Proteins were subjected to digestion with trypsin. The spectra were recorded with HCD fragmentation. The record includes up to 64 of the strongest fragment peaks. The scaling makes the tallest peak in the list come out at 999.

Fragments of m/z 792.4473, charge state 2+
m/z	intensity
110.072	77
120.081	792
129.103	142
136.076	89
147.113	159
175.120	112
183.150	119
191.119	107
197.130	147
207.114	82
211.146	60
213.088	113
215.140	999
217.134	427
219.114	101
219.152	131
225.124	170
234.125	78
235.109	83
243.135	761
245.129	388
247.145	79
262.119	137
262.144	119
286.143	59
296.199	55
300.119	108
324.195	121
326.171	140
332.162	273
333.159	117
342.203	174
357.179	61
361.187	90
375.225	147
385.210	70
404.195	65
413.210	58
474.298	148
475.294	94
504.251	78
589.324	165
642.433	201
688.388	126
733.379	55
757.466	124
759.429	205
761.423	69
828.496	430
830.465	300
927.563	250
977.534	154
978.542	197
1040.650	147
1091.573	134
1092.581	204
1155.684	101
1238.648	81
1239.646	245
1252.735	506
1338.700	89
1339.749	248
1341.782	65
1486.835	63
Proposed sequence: PFSPDLVADLIQLR (90%)
Theoretical neutral mass: 1582.8719 Da | Share of listed intensity explained: 40% | Backbone bonds with an ion: 10 of 13 | Measured neutral mass: 1582.880 Da | Order taken from the database: L10-L13
Fragment annotation:
* 120.081 = immonium F
* 175.120 = y1
* 217.134 = a2
* 245.129 = b2
* 286.143 = int VAD
* 300.119 = int SPD
* 326.171 = int PDL
* 332.162 = b3
* 342.203 = int DLI
* 642.433 = y5
* 757.466 = y6
* 828.496 = y7
* 927.563 = y8
* 1040.650 = y9
* 1155.684 = y10
* 1252.735 = y11
* 1339.749 = y12
* 1486.835 = y13